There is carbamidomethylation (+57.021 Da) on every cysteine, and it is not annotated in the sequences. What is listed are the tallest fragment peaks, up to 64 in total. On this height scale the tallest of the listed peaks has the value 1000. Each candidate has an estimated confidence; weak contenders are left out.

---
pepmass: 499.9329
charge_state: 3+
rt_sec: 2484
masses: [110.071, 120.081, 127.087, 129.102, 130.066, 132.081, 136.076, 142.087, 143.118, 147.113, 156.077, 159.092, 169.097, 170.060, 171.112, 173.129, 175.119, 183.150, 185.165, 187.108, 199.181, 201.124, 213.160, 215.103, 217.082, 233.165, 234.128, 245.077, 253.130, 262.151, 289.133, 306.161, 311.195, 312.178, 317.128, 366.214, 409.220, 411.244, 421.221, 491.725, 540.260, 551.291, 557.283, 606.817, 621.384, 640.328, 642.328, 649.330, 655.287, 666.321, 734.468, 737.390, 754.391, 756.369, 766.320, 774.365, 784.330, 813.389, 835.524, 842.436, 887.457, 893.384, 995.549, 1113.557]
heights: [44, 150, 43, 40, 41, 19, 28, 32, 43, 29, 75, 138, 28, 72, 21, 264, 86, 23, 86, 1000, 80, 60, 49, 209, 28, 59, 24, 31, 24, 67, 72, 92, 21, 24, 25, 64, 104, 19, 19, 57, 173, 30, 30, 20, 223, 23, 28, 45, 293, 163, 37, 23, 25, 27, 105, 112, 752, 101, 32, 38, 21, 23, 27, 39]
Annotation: y1+ = 175.12 | y2+ = 312.18 | y3+ = 411.24 | y5+ = 621.38 | y5++ = 311.20 | y6+ = 734.47 | y7+ = 835.52 | y8+ = 995.55 | b2+ = 201.12 | y12-H2O++ = 640.33 | a2+ = 173.13 | imm. H = 110.07
Assignment: SLGSGTCTLPLVHR (prob. 99%)
PTMs: only the fixed ones
Precursor error: -0.1 ppm
Matched intensity: 15%
Cleavages seen: 8 of 13
Source protein: Latent-transforming growth factor beta-binding protein 2 (Ltbp2, O08999)
Position in protein: 664-677
Organism: Mus musculus
Measured neutral mass: 1496.777 Da

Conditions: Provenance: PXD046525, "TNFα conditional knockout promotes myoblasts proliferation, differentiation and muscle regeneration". The sample analysed here came from Mus musculus. Recorded for this sample: material: primary myoblasts; genotype: floxed control (Tnf flox); time: 2 days differentiation; extract: nuclear protein fraction. For digestion, trypsin was used. Spectra were recorded on Orbitrap Exploris 480 using HCD fragmentation.